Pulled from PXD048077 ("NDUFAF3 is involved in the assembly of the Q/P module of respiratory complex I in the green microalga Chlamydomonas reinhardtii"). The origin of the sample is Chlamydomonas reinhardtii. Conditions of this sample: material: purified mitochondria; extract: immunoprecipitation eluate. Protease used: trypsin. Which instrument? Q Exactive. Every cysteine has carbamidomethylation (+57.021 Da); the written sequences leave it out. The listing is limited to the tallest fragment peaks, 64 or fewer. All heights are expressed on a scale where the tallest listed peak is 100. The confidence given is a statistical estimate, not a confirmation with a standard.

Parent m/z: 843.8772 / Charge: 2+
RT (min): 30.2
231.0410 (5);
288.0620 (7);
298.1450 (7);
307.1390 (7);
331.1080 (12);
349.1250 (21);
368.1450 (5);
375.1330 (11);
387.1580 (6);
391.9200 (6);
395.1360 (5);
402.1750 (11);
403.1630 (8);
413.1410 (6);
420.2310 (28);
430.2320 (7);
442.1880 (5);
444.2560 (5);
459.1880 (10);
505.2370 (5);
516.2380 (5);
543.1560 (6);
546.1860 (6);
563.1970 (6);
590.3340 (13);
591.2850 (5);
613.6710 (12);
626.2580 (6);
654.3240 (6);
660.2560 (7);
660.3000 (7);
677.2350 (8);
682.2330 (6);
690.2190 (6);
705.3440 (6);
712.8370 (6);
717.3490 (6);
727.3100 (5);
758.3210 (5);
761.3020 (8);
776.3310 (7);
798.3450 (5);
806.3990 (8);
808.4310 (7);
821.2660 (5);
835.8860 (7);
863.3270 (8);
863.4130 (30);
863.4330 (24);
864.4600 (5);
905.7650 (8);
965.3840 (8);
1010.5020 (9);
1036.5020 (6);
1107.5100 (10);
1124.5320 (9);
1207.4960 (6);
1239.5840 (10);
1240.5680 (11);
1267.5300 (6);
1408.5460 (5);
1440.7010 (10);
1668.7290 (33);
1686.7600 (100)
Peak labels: 307.1390 -> y2 | 331.1080 -> b3-H2O | 420.2310 -> y3 | 590.3340 -> y5 | 806.3990 -> y7 | 863.3270 -> b8-H2O | 863.4330 -> y8 | 965.3840 -> b9-NH3 | 1010.5020 -> y9 | 1107.5100 -> y10-NH3 | 1124.5320 -> y10 | 1239.5840 -> y11 | 1267.5300 -> b12 | 1686.7600 -> prec
Possible identities: {"CSTVDNFGTDGIICK": 0.99}
Error: +0.6 ppm | Bonds covered: 8 of 14 | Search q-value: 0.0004 | Protein: Uncharacterized protein (CHLRE_07g321400v5, A0A2K3DJ22) | Position in protein: 443-457 | Precursor neutral mass: 1685.740 Da | Residues whose order the peaks leave open: C1-V4, T9-D10, G11-I12, C14-K15